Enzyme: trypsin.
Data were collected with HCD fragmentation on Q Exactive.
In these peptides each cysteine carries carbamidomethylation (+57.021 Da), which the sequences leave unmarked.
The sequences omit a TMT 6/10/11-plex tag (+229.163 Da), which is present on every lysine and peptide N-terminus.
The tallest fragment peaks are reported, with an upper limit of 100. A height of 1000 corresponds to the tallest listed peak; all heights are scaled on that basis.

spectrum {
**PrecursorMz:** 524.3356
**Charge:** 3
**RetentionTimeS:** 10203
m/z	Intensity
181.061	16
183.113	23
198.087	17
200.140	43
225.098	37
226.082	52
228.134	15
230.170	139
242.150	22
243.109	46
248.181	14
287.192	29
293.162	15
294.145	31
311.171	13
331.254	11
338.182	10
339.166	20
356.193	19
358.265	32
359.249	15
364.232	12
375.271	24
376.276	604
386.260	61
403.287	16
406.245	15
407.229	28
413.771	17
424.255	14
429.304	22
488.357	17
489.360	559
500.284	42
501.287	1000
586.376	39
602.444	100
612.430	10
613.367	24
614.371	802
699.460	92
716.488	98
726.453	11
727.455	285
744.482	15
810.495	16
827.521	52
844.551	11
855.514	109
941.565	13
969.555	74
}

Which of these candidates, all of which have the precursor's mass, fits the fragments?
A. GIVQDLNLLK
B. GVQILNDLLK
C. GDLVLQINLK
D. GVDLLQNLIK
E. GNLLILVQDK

D

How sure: confident, 99%
Peak annotations:
  200.140 int NL-CO
  228.134 int NL
  230.170 whole tag
  242.150 int LQ
  243.109 int QN
  287.192 b1
  356.193 int LQN
  358.265 a2
  359.249 y1-NH3
  376.276 y1
  386.260 b2
  489.360 y2
  501.287 b3
  586.376 a4
  602.444 y3
  614.371 b4
  699.460 y4-NH3
  716.488 y4
  727.455 b5
  827.521 y5-NH3
  844.551 y5
  855.514 b6
  941.565 a7
  969.555 b7